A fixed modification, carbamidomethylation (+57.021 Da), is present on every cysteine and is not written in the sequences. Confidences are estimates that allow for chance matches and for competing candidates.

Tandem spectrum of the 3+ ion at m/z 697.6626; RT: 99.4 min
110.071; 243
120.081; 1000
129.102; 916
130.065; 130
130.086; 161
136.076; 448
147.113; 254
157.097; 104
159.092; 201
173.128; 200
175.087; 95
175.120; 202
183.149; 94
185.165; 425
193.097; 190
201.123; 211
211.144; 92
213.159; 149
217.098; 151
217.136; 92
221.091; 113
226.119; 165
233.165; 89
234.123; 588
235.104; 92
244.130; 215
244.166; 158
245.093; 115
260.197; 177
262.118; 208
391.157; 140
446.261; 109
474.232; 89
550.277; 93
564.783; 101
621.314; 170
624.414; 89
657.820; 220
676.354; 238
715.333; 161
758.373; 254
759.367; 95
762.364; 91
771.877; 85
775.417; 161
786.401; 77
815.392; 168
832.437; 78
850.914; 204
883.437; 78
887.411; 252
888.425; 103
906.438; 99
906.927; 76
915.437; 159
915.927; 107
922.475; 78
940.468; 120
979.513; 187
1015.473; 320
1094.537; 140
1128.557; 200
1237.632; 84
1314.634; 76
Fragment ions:
- y1 +R, 175.12
- y4 +PSD, 474.23
- b2 +GY, 221.09
- a2, 193.10
- Imm-H, 110.07
- Imm-Y, 136.08
First choice: GYAPLLYLQSHCDVPSDR (confidence 0.55)

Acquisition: The sample was sourced from Mus musculus. FASP digestion (TCEP reduction, iodoacetamide alkylation, trypsin/LysC), C18 StageTip desalting; nanoLC on 50 cm C18 column, 150 min gradient, Orbitrap Exploris 480, data-dependent HCD acquisition, label-free quantification. Digestion enzyme: trypsin. Mass spectrometer: Orbitrap Exploris 480. Fragmentation method: HCD.